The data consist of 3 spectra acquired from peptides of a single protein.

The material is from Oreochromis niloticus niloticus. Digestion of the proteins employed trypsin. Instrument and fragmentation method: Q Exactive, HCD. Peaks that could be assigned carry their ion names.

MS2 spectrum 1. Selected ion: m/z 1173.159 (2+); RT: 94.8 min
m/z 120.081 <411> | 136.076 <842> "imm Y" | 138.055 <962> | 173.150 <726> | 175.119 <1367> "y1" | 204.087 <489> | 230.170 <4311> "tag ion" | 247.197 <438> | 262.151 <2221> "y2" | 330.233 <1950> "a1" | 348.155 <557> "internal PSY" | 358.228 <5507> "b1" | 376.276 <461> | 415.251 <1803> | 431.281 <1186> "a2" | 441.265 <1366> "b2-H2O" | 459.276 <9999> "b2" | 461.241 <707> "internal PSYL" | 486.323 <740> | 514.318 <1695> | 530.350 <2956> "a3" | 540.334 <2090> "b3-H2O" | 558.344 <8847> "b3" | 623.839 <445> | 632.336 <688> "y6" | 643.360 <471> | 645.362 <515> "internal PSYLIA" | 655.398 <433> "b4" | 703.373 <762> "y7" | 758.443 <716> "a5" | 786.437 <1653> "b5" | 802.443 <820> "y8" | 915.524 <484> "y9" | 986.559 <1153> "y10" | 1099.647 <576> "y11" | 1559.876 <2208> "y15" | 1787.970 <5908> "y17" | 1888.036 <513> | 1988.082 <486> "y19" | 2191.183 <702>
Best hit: (tmt)-QTVPMPSYLIAIVAGALESR (firm)

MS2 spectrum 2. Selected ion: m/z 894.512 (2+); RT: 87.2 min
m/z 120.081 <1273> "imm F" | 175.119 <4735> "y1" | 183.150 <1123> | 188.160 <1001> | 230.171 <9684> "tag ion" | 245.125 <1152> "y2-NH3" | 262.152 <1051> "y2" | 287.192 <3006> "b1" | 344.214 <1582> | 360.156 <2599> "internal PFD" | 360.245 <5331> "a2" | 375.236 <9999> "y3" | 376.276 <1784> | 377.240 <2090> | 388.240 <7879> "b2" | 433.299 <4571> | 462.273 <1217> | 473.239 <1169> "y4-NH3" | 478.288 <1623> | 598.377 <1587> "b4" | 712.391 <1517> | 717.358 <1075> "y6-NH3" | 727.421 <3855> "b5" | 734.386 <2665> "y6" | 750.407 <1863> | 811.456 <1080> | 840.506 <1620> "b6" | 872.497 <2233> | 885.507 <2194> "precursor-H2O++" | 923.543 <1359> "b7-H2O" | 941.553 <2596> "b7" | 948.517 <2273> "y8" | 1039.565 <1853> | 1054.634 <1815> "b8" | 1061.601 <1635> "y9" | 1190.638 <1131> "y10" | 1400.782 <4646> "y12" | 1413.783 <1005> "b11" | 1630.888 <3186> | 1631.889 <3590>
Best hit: (tmt)-GTPLEITLPFDLSR (firm)

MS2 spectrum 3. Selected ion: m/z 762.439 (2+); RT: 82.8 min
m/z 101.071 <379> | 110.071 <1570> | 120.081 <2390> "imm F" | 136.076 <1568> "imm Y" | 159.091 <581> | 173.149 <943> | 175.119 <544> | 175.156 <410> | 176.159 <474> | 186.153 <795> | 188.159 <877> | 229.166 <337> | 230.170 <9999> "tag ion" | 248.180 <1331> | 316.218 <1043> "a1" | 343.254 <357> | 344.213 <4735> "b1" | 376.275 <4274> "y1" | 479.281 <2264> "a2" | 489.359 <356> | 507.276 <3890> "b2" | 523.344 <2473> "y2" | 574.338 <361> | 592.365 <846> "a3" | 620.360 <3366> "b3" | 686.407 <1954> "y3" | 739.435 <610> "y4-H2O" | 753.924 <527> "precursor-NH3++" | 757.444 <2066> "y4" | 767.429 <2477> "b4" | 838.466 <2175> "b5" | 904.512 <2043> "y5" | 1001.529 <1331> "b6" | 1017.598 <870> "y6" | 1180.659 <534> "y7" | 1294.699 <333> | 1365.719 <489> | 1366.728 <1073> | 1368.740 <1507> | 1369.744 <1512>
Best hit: (tmt)-NYLFAYFK(tmt) (firm)

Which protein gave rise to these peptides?
Leukotriene A(4) hydrolase (LTA4H, A0A669BD80).

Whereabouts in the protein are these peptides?
GTPLEITLPFDLSR (108-121), QTVPMPSYLIAIVAGALESR (218-237), NYLFAYFK (451-458).

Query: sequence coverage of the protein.
Out of 642 residues, 42; that is 7%.